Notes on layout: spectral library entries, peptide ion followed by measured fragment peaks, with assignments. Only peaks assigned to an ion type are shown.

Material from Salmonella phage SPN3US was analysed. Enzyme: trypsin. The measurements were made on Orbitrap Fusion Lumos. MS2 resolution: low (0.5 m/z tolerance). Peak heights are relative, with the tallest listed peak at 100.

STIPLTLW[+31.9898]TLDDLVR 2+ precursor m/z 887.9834
171.11 <23.0> <b2-H2O> | 175.23 <35.9> <y1> | 189.05 <26.8> <b2> | 274.20 <12.8> <y2 or a3>
284.19 <52.4> <b3-H2O> | 381.22 <13.5> <b4-H2O> | 387.23 <43.7> <y3> | 399.16 <19.4> <b4>
407.34 <16.6> <y7-H2O++> | 502.20 <55.8> <y4> | 617.22 <32.2> <y5> | 730.42 <29.8> <y6>
737.46 <100.0> <y12++> | 831.39 <55.0> <y7> | 1032.39 <38.8> <y8-NH3> | 1049.40 <67.5> <y8>
1050.46 <11.8> <y8 M+1> | 1162.53 <61.8> <y9> | 1263.58 <81.4> <y10> | 1376.54 <20.5> <y11>
1473.59 <42.9> <y12> | 1474.71 <12.4> <y12 M+1>
Reliability: fairly confident, 90%